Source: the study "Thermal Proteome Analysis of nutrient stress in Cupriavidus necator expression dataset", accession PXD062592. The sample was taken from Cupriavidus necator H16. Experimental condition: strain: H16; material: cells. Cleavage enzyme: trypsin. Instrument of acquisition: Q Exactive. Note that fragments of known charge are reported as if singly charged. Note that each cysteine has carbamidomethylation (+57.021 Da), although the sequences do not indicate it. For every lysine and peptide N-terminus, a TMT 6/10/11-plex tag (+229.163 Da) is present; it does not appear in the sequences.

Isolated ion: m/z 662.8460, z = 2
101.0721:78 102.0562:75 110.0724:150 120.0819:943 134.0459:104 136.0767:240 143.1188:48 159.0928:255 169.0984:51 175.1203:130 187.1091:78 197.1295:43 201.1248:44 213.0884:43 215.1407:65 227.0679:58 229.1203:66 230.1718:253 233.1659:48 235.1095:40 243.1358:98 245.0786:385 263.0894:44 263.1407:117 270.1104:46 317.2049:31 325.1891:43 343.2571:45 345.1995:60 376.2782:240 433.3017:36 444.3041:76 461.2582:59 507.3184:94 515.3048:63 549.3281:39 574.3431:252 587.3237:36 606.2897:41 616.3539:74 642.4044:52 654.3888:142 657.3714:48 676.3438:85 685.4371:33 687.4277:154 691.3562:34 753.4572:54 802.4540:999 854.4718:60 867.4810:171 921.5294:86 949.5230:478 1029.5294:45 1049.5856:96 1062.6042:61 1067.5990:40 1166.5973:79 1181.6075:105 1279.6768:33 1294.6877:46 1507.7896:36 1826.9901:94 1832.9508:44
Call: SGSLLDFIED [almost certain]
Calculated monoisotopic mass: 1323.6761 Da
Intensity explained: 54%
Cleavages seen: 8 of 9
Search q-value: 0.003
Source protein: NADH-quinone oxidoreductase subunit D (nuoD, Q0KCS7)
Position in protein: 189-198
Neutral mass: 1323.677 Da
Cleavage: one end was not made by the enzyme
Order not fixed by the main ion series: G2-S3
Identified fragments:
101.0721 78 ?
102.0562 75 E immonium
110.0724 150 ?
120.0819 943 F immonium
134.0459 104 y1
136.0767 240 ?
143.1188 48 ?
159.0928 255 ?
169.0984 51 ?
175.1203 130 ?
187.1091 78 ?
197.1295 43 ?
201.1248 44 int SL
213.0884 43 ?
215.1407 65 int IE-CO
227.0679 58 ?
229.1203 66 int LD
230.1718 253 intact tag
233.1659 48 ?
235.1095 40 ?
243.1358 98 int IE
245.0786 385 y2-H2O
263.0894 44 y2
263.1407 117 ?
270.1104 46 ?
317.2049 31 b1
325.1891 43 ?
343.2571 45 ?
345.1995 60 ?
376.2782 240 ?
433.3017 36 ?
444.3041 76 ?
461.2582 59 b3
507.3184 94 ?
515.3048 63 ?
549.3281 39 ?
574.3431 252 b4
587.3237 36 ?
606.2897 41 ?
616.3539 74 ?
642.4044 52 ?
654.3888 142 ?
657.3714 48 ?
676.3438 85 ?
685.4371 33 ?
687.4277 154 b5
691.3562 34 ?
753.4572 54 ?
802.4540 999 b6
854.4718 60 ?
867.4810 171 ?
921.5294 86 a7
949.5230 478 b7
1029.5294 45 ?
1049.5856 96 ?
1062.6042 61 b8
1067.5990 40 ?
1166.5973 79 ?
1181.6075 105 ?
1279.6768 33 ?
1294.6877 46 ?
1507.7896 36 ?
1826.9901 94 ?
1832.9508 44 ?